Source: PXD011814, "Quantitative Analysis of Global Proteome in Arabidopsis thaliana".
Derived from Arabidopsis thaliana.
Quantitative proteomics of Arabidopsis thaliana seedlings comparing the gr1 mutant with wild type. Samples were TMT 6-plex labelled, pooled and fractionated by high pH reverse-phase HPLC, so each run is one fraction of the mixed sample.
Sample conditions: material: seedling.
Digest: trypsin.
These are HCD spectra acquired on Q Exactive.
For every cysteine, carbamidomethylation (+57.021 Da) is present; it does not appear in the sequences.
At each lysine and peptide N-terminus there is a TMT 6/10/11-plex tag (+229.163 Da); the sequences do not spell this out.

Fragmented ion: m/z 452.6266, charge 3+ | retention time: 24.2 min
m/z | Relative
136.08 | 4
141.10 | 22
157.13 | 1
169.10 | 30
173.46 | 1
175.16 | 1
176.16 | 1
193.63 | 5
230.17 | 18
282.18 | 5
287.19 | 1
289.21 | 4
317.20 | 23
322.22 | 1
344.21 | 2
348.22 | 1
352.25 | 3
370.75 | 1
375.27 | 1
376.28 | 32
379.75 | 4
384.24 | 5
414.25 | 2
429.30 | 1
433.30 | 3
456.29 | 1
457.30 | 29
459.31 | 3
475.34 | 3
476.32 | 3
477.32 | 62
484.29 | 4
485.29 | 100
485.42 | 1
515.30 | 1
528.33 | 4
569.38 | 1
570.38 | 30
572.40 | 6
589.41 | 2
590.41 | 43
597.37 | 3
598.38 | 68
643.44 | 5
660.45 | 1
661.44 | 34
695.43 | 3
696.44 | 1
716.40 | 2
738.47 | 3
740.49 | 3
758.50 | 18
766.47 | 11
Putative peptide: SPAIPALTK, 99%
Elemental formula: C57[13C]8H112N12[15N]2O16 | Theoretical neutral mass: 1354.8590 Da | Share of listed intensity explained: 91% | Backbone bonds with an ion: 8 of 8 | Residues whose order the peaks leave open: none
Ion assignments: 376.28 y1 | 477.32 y2 | 590.41 y3 | 661.44 y4 | 758.50 y5 | 379.75 y5(2+) | 317.20 b1 | 414.25 b2 | 485.29 b3 | 598.38 b4 | 695.43 b5 | 766.47 b6 | 459.31 y2-H2O | 572.40 y3-H2O | 287.19 y3-NH3(2+) | 643.44 y4-H2O | 322.22 y4-H2O(2+) | 740.49 y5-H2O | 370.75 y5-H2O(2+) | 289.21 a1 | 457.30 a3 | 570.38 a4 | 738.47 a6 | 141.10 int(PA-CO) | 169.10 int(PA) | 282.18 int(PAI) | 230.17 cleaved tag